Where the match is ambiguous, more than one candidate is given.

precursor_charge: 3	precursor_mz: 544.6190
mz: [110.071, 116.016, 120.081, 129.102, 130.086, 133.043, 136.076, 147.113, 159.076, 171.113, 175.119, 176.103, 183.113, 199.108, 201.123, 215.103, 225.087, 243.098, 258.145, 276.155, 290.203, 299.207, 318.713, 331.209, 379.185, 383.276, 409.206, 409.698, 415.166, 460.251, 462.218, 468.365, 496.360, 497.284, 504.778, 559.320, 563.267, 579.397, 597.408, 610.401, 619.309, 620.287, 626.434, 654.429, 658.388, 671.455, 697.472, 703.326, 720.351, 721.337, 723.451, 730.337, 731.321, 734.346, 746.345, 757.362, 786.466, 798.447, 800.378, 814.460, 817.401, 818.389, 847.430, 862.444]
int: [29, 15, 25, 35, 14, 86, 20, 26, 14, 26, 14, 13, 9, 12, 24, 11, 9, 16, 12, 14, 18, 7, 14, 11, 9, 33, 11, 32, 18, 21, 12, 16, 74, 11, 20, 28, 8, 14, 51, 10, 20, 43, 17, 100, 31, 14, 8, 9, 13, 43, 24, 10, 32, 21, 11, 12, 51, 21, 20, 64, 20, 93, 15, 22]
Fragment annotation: 147.113 y1 +K, 276.155 y2 +E, 462.218 y4 +GQ(+0.98), 563.267 y5 +T, 620.287 y6 +G, 721.337 y7 +T, 818.389 y8 +P, 409.698 y8^2, 383.276 b3 +RIL, 496.360 b4 +I, 597.408 b5 +T, 299.207 b5^2, 654.429 b6 +G, 814.460 b7 +C(+57.02), 129.102 y1-H2O, 130.086 y1-NH3, 258.145 y2-H2O, 703.326 y7-H2O, 800.378 y8-H2O, 579.397 b5-H2O, 290.203 b5-H2O^2, 318.713 b6-H2O^2, 468.365 a4, 626.434 a6, 786.466 a7, 159.076 int(TG), 171.113 int(PT-CO), 199.108 int(PT), 133.043 Imm-C(cam)
Best match: RILITGC(+57.02)PTGTGQ(+0.98)EK
Match probability: 98%
Modifications: carbamidomethylation on C7 and deamidation on Q13 | Formula: C68H118N20O24S | Theoretical neutral mass: 1630.8349 Da | Mass error: +0.2 ppm | Explained intensity: 62% | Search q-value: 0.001 | Protein: 2-hydroxyacyl-CoA dehydratase (GQ588_12615, A0A857DJ96) | Location: 238-252 | Neutral mass: 1630.835 Da

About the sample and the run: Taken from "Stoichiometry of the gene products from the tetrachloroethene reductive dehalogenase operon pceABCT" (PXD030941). Organism of origin: Dehalobacter restrictus. Proteolysis was carried out with trypsin. MS instrument: Orbitrap Exploris 480 | fragmentation: HCD.